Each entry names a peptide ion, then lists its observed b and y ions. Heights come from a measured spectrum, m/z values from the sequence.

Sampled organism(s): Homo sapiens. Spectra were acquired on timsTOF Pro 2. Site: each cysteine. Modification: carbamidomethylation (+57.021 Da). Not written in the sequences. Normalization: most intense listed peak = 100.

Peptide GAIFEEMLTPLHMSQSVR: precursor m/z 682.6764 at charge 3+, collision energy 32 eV
361.219 75 y3
518.261 57 b5
578.301 96 y10(2+)
634.843 86 y11(2+)
707.350 48 y6
778.344 65 b7
829.405 83 y14(2+)
844.409 66 y7
902.940 100 y15(2+)
992.476 55 b9
1054.546 11 y9
1202.613 9 b11

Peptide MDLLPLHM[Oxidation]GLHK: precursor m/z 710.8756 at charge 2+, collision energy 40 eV
247.075 97 b2
284.172 65 y2
360.159 57 b3
454.277 46 y4
473.243 65 b4
601.313 34 y5
738.372 86 y6
820.439 33 b7
851.456 22 y7
948.508 100 y8
1061.592 45 y9
1137.579 30 b10
1174.677 10 y10

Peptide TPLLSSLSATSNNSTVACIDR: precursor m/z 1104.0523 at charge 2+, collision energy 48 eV
312.192 61 b3
403.230 37 y3
425.276 64 b4
512.308 47 b5
563.261 65 y4
599.340 65 b6
634.298 77 y5
712.424 100 b7
733.366 38 y6
799.456 53 b8
870.493 20 b9
921.446 66 y8
1236.564 71 y11
1337.611 22 y12
1408.649 53 y13
1573.807 47 b16
1608.765 24 y15

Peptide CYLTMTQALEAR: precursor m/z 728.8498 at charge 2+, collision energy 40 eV
246.156 30 y2
324.101 94 b2
375.199 21 y3
437.185 43 b3
488.283 23 y4
538.233 28 b4
559.320 41 y5
669.273 10 b5
687.378 49 y6
770.321 13 b6
788.426 67 y7
919.467 100 y8
969.417 10 b8
1020.514 56 y9
1133.598 42 y10
1296.662 9 y11

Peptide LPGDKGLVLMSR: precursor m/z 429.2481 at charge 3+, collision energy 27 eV
262.151 100 y2
284.658 62 b6(2+)
303.176 53 y5(2+)
393.191 60 y3
506.276 51 y4
509.789 57 y9(2+)
538.300 47 y10(2+)
568.309 57 b6
586.826 63 y11(2+)
605.344 89 y5
681.393 42 b7
718.428 23 y6
775.449 80 y7
893.545 27 b9
903.544 26 y8
1018.571 37 y9
1075.593 50 y10

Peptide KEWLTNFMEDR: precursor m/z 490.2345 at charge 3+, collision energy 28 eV
258.145 6 b2
275.618 6 y4(2+)
290.146 12 y2
349.152 12 y5(2+)
419.188 100 y3
444.224 20 b3
460.237 1 b7(2+)
550.229 95 y4
557.308 25 b4
590.279 11 b9(2+)
658.356 17 b5
697.297 39 y5
772.399 24 b6
811.340 32 y6
912.388 7 y7
919.467 13 b7

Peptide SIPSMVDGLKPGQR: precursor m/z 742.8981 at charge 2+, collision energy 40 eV
201.123 40 b2
385.208 15 b4
457.252 100 y4
516.249 17 b5
585.347 41 y5
615.317 23 b6
698.431 12 y6
730.344 12 b7
755.452 44 y7
787.365 20 b8
870.479 68 y8
900.450 25 b9
969.548 24 y9
1100.588 33 y10
1187.620 11 y11
1284.673 29 y12

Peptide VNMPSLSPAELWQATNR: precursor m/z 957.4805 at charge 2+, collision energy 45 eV
214.119 89 b2
345.159 91 b3
461.247 62 y4
529.244 57 b5
589.305 100 y5
642.328 58 b6
729.360 54 b7
775.385 54 y6
888.469 51 y7
1088.548 34 y9
1185.601 54 y10
1272.633 21 y11
1385.717 41 y12
1569.802 31 y14

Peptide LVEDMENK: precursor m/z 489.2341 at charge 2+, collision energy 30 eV
213.160 17 b2
261.156 26 y2
390.198 12 y3
457.229 21 b4
521.239 18 y4
636.266 33 y5
765.308 100 y6
864.377 36 y7

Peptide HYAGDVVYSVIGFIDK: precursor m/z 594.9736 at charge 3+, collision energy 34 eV
262.140 23 y2
301.130 34 b2
346.703 24 y6(2+)
372.167 25 b3
375.224 12 y3
396.237 17 y7(2+)
429.188 15 b4
521.284 30 y9(2+)
522.292 18 y4
544.215 57 b5
579.314 43 y5
643.283 68 b6
692.398 100 y6
742.352 96 b7
791.466 23 y7
878.498 27 y8
905.415 18 b8
992.447 8 b9
1041.562 30 y9
1091.516 17 b10
1636.801 3 b15

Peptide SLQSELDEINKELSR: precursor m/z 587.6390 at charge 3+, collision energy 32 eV
329.182 19 b3
373.711 51 y6(2+)
375.235 20 y3
494.775 37 y8(2+)
504.278 59 y4
552.288 54 y9(2+)
608.830 39 y10(2+)
632.373 42 y5
673.352 17 y11(2+)
716.868 33 y12(2+)
746.416 46 y6
750.383 19 b13(2+)
773.368 100 b7
780.897 40 y13(2+)
793.899 32 b14(2+)
859.500 30 y7
988.542 34 y8
1103.569 16 y9
1216.653 26 y10
1345.696 21 y11

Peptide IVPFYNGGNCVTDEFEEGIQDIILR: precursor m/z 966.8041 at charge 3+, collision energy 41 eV
288.203 100 y2
401.287 36 y3
457.281 37 b4
514.371 83 y4
528.806 60 y9(2+)
629.398 68 y5
734.387 34 b6
757.457 17 y6
839.420 83 y14(2+)
848.430 42 b8
870.541 28 y7
927.562 75 y8
962.473 40 b9
968.970 33 y16(2+)
1054.502 13 y18(2+)
1056.605 23 y9
1140.034 45 y20(2+)
1185.647 55 y10
1221.572 36 b11
1322.620 46 b12
1437.647 30 b13

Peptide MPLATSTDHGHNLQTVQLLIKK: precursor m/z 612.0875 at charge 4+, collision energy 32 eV
342.185 7 b3
388.292 53 y3
477.721 81 b9(2+)
501.376 92 y4
574.761 88 b11(2+)
614.460 77 y5
631.783 80 b12(2+)
742.519 96 y6
752.354 69 b14(2+)
802.878 78 b15(2+)
841.587 63 y7
916.441 38 b17(2+)
923.021 100 y16(2+)
942.635 36 y8
954.435 40 b9
966.537 73 y17(2+)
1017.061 72 y18(2+)
1052.579 42 y19(2+)
1070.693 20 y9
1109.121 69 y20(2+)
1148.515 15 b11
1183.777 47 y10

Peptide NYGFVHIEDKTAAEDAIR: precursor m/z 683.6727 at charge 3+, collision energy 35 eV
335.135 61 b3
359.240 54 y3
474.267 37 y4
482.203 38 b4
545.280 39 y10(2+)
603.310 100 y5
666.344 65 y12(2+)
674.347 39 y6
734.873 54 y13(2+)
745.384 48 y7
784.407 35 y14(2+)
846.432 21 y8
886.452 73 y16(2+)
967.984 51 y17(2+)
1075.484 50 b9
1089.553 30 y10
1203.579 17 b10
1218.596 38 y11